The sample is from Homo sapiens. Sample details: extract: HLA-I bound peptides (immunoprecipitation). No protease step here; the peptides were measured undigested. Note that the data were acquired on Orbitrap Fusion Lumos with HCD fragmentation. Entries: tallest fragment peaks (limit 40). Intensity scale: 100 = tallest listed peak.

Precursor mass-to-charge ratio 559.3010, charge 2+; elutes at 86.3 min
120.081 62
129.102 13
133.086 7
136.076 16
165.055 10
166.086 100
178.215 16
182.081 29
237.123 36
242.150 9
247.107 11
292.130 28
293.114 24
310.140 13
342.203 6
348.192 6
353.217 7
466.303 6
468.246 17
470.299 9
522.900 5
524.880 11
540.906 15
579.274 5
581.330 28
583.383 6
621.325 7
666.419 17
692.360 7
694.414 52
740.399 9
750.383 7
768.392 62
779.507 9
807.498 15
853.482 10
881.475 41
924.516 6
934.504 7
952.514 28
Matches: {"KYLESFLAF": "98%"}
Modified residues: none | Monoisotopic mass: 1116.5855 Da | Mass error: +1.7 ppm | Explained intensity: 54% | Backbone bonds with an ion: 4 of 8 | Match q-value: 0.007 | Species: Homo sapiens | Neutral mass: 1116.587 Da | Order not shown by the fragments: K1-S5
Ions assigned: y1 = 166.09, y2 = 237.12, b5 = 621.33, b6 = 768.39, b7 = 881.48, b8 = 952.51, b6-H2O = 750.38, b8-H2O = 934.50, b8-NH3^2 = 468.25, a6 = 740.40, a7 = 853.48, a8 = 924.52, internal SFL = 348.19, F immonium = 120.08, Y immonium = 136.08